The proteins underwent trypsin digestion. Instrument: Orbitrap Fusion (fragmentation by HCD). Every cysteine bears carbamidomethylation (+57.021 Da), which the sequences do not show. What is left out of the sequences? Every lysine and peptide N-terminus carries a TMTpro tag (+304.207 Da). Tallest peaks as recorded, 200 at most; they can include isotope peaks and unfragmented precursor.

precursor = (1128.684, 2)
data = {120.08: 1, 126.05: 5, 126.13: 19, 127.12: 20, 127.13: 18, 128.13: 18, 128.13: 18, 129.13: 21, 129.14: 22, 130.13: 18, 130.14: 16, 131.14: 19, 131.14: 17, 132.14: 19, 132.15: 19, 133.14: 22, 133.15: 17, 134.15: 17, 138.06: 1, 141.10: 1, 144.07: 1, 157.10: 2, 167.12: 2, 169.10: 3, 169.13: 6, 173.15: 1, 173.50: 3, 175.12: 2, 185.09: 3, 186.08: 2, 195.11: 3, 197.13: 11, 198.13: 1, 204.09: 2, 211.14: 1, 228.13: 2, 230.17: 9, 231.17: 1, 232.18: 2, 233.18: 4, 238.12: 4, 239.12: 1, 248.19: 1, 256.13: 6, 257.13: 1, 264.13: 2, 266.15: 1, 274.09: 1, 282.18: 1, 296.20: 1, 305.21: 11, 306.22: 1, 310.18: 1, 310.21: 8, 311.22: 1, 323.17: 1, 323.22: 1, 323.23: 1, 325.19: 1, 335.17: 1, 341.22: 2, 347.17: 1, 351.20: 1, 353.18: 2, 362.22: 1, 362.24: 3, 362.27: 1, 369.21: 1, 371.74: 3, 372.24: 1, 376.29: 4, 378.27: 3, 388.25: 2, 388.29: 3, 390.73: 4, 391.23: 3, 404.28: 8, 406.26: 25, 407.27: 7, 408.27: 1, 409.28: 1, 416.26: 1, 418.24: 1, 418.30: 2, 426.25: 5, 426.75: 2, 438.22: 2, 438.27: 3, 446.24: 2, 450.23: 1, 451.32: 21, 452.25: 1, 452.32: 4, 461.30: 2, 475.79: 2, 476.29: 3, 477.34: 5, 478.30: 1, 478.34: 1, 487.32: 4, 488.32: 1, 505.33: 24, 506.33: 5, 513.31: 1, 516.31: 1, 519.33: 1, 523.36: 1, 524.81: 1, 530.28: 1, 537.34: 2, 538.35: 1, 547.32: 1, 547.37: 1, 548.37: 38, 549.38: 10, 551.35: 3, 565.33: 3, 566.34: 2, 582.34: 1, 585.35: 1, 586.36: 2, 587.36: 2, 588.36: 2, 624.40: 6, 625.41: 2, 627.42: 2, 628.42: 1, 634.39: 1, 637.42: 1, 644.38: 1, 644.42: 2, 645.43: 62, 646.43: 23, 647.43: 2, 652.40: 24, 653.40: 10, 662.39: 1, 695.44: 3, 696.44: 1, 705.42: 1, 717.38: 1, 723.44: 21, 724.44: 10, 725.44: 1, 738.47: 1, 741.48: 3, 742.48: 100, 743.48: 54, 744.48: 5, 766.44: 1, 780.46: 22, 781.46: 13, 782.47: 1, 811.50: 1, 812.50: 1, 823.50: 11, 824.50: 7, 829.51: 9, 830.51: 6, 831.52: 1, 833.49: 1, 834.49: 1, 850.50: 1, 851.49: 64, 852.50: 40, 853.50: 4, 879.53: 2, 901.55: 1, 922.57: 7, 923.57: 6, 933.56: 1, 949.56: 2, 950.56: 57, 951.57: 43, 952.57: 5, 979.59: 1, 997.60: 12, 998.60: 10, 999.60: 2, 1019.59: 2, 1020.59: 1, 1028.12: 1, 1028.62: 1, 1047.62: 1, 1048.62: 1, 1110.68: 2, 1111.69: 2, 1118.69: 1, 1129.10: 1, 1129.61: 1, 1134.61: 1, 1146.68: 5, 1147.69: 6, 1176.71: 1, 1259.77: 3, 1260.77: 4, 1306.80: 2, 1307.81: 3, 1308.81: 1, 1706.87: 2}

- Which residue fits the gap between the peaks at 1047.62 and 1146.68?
  The distance between the peaks is 99.06, which fits the residue mass of valine (V), 99.07.

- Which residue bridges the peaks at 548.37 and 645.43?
  gap=97.06; residue=proline (P); residue mass=97.05

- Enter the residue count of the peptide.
  The peptide has 17 residues.

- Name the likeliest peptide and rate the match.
  TVFAGAVPVLPASPPPK
Confidence: very high, 99%
Competing matches: nothing close

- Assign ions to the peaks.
  451.32 = y1, 548.37 = y2, 645.43 = y3, 742.48 = y4, 829.51 = y5, 997.60 = y7, 1110.68 = y8, 1306.80 = y10, 406.26 = b1, 505.33 = b2, 652.40 = b3, 723.44 = b4, 780.46 = b5, 851.49 = b6, 950.56 = b7, 1047.62 = b8, 1146.68 = b9, 1259.77 = b10, 627.42 = y3-H2O, 811.50 = y5-H2O, 979.59 = y7-H2O, 487.32 = b2-H2O, 634.39 = b3-H2O, 705.42 = b4-H2O, 833.49 = b6-H2O, 378.27 = a1, 477.34 = a2, 624.40 = a3, 695.44 = a4, 823.50 = a6, 922.57 = a7, 1118.69 = a9, 141.10 = internal PA-CO, 157.10 = internal SP-CO, 167.12 = internal PP-CO, 169.10 = internal PA, 169.13 = internal VP-CO, 185.09 = internal SP, 195.11 = internal PP, 197.13 = internal VP, 211.14 = internal LP, 228.13 = internal GAV, 238.12 = internal PAS-H2O, 256.13 = internal PAS, 282.18 = internal LPA, 296.20 = internal VPV, 310.21 = internal PVL, 325.19 = internal GAVP, 347.17 = internal FAGA, 353.18 = internal PASP, 369.21 = internal LPAS, 407.27 = internal PVLP, 409.28 = internal VPVL, 450.23 = internal PASPP, 478.30 = internal PVLPA, 565.33 = internal PVLPAS, 120.08 = imm. F, 305.21 = whole tag, 126.13 = reporter ion, 127.12 = reporter ion, 127.13 = reporter ion, 128.13 = reporter ion, 128.13 = reporter ion, 129.13 = reporter ion, 129.14 = reporter ion, 130.13 = reporter ion, 130.14 = reporter ion, 131.14 = reporter ion, 131.14 = reporter ion, 132.14 = reporter ion, 132.15 = reporter ion, 133.14 = reporter ion, 133.15 = reporter ion, 134.15 = reporter ion, 198.13 = internal VP+i, 239.12 = internal PAS-H2O+i, 257.13 = internal PAS+i, 306.22 = whole tag+i, 311.22 = internal PVL+i, 408.27 = internal PVLP+i, 452.32 = y1+i, 478.34 = a2+i, 488.32 = b2-H2O+i, 506.33 = b2+i, 549.38 = y2+i, 566.34 = internal PVLPAS+i, 625.41 = a3+i, 628.42 = y3-H2O+i, 646.43 = y3+i, 647.43 = y3+2i, 653.40 = b3+i, 696.44 = a4+i, 724.44 = b4+i, 725.44 = b4+2i, 743.48 = y4+i, 744.48 = y4+2i, 781.46 = b5+i, 782.47 = b5+2i, 812.50 = y5-H2O+i, 824.50 = a6+i, 830.51 = y5+i, 831.52 = y5+2i, 834.49 = b6-H2O+i, 852.50 = b6+i, 853.50 = b6+2i, 923.57 = a7+i, 951.57 = b7+i, 952.57 = b7+2i, 998.60 = y7+i, 999.60 = y7+2i, 1111.69 = y8+i, 1147.69 = b9+i

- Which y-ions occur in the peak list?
  y1, y2, y3, y4, y5, y7, y8 and y10.